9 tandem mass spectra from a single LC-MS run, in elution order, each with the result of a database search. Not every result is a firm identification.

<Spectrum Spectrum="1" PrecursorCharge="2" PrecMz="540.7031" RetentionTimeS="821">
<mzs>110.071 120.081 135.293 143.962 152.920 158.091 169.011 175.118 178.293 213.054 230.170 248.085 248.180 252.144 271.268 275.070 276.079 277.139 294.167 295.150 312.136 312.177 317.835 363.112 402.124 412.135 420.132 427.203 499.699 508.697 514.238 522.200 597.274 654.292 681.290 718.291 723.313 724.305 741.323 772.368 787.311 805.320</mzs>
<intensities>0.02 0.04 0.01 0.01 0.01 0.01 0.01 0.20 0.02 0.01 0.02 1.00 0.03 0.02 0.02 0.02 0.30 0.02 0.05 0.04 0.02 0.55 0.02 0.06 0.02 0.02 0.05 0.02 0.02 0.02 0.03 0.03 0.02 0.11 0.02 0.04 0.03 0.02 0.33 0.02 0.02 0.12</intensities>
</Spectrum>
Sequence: no peptide assigned

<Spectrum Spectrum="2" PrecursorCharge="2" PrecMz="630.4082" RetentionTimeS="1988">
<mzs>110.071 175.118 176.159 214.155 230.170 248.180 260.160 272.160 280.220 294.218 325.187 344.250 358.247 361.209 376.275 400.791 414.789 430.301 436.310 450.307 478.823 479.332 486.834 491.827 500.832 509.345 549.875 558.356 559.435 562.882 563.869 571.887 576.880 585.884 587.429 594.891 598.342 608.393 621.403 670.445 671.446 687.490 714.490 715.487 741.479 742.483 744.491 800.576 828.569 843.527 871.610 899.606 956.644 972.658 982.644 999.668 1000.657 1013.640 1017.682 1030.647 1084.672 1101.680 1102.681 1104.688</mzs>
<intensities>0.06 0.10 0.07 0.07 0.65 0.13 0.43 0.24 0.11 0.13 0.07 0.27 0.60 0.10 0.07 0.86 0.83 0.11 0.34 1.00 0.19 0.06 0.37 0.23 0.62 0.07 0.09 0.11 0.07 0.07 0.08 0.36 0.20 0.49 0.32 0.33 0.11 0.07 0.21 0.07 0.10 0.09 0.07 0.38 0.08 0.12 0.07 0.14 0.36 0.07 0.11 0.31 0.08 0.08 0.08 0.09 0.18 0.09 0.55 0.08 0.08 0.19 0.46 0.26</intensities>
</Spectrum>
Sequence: not identified

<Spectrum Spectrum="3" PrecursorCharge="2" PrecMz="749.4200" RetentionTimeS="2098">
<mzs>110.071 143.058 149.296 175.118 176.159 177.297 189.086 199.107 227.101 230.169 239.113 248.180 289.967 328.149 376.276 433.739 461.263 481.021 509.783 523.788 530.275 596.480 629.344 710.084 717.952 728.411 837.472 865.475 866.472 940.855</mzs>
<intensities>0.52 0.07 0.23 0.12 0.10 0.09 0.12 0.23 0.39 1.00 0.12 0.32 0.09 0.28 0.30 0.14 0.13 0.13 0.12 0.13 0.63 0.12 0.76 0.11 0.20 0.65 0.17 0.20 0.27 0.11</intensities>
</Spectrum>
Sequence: unidentified

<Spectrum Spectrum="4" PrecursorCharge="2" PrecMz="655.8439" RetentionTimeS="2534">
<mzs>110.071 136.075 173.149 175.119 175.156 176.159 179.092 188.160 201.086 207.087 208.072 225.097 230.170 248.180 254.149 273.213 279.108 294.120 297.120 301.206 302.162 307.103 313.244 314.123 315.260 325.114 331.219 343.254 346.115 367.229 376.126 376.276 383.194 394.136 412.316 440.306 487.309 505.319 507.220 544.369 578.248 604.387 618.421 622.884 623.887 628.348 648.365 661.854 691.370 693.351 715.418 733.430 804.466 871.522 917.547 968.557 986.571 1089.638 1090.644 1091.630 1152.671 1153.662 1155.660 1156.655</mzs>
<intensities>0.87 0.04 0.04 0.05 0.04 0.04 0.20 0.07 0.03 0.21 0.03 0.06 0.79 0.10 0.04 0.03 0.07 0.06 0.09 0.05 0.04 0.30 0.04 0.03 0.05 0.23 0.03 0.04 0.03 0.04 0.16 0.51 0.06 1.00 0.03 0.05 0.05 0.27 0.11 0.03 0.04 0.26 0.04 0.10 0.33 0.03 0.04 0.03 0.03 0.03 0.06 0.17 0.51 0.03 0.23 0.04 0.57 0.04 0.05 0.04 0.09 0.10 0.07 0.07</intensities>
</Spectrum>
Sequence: no peptide assigned

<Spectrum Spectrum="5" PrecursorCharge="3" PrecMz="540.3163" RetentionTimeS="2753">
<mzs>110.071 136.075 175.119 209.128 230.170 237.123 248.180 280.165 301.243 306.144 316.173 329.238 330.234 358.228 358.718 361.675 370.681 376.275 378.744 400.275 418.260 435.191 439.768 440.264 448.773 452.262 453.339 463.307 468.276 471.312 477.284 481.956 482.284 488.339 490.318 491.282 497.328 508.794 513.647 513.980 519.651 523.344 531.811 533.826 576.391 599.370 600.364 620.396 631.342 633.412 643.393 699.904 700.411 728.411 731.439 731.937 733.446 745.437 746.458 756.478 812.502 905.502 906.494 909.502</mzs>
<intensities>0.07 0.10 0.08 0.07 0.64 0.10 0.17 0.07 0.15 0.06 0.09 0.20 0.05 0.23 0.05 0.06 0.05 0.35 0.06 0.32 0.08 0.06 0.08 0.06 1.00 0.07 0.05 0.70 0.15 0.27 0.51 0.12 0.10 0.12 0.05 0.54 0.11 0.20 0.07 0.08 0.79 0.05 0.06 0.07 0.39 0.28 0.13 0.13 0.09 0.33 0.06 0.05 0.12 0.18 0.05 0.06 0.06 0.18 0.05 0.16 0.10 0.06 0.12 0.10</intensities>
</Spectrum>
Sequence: none found

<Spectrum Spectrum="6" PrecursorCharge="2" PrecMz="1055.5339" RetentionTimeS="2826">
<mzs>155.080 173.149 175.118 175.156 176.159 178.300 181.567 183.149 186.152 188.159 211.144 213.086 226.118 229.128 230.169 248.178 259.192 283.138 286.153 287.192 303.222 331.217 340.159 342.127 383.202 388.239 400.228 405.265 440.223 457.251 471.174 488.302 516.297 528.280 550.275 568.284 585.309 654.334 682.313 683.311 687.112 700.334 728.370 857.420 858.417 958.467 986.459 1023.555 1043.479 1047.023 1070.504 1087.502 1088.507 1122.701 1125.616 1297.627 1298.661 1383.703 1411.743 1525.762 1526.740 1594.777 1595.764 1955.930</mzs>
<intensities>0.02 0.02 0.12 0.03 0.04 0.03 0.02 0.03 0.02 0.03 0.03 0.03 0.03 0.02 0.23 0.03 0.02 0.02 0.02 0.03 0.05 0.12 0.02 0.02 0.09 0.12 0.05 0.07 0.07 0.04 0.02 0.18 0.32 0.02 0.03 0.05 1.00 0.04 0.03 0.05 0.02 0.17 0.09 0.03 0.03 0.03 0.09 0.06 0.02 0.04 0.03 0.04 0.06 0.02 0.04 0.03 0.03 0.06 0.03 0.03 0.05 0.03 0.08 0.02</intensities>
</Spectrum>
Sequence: unknown

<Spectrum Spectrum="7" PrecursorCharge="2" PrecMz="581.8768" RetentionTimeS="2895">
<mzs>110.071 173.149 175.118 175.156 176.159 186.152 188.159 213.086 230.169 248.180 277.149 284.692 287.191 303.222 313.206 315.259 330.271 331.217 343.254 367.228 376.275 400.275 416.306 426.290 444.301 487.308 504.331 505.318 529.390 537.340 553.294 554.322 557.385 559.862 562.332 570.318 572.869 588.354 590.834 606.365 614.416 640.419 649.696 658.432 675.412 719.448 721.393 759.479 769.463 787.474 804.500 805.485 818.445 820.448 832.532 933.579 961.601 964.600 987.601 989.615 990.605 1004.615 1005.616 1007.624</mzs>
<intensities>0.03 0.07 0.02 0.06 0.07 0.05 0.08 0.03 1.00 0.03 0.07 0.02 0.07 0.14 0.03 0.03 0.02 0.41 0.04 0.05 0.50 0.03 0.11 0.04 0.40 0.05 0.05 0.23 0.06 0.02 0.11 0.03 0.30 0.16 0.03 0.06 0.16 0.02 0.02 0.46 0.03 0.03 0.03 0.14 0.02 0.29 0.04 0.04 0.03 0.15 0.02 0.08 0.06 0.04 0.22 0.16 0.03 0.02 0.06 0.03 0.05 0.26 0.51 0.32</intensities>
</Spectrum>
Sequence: no reliable match

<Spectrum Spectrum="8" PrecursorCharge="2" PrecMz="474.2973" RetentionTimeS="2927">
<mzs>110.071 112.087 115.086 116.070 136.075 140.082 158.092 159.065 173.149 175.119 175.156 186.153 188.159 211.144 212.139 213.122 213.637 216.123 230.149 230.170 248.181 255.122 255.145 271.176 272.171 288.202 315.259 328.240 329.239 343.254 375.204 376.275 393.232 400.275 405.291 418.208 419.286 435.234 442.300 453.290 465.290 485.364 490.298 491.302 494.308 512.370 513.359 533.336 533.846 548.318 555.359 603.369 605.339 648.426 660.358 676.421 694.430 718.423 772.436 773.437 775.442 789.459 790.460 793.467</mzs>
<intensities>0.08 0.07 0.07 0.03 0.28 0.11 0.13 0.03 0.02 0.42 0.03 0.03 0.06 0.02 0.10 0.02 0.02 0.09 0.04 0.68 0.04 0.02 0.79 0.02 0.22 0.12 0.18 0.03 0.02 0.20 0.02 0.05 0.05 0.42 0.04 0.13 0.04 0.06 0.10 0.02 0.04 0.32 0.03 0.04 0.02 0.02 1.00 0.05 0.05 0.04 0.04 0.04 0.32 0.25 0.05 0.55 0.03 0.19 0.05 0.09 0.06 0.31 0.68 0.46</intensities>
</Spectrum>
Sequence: none found

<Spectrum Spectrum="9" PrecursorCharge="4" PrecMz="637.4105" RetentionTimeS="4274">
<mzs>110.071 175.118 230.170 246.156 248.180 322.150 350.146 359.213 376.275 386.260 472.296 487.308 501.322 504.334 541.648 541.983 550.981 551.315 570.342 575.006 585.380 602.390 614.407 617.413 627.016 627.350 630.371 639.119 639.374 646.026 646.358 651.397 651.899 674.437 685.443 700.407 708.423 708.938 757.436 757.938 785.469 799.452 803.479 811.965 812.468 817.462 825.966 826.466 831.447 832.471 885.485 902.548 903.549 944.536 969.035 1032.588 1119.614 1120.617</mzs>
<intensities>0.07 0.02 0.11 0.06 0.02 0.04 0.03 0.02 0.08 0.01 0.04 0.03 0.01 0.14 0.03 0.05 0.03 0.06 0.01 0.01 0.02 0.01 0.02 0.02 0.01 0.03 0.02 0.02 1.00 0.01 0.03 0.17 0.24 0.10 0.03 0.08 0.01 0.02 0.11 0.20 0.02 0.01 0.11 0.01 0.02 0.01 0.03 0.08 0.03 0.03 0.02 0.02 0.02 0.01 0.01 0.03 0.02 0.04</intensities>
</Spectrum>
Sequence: no reliable match

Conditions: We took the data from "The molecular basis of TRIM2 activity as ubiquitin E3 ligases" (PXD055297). Species in the dataset: Homo sapiens and Mus musculus. Lysis, reduction/alkylation, SP3 trypsin digestion, TMT isobaric labelling, pooling, offline high pH reversed-phase fractionation; nanoLC C18 with DDA on Orbitrap Fusion Lumos, positive mode. Sample conditions: method: TMT isobaric labelling, high pH reversed-phase fractionation, nanoLC-MS/MS DDA; fraction: fraction 3. The sample was digested using trypsin. Precursor fragmentation: HCD.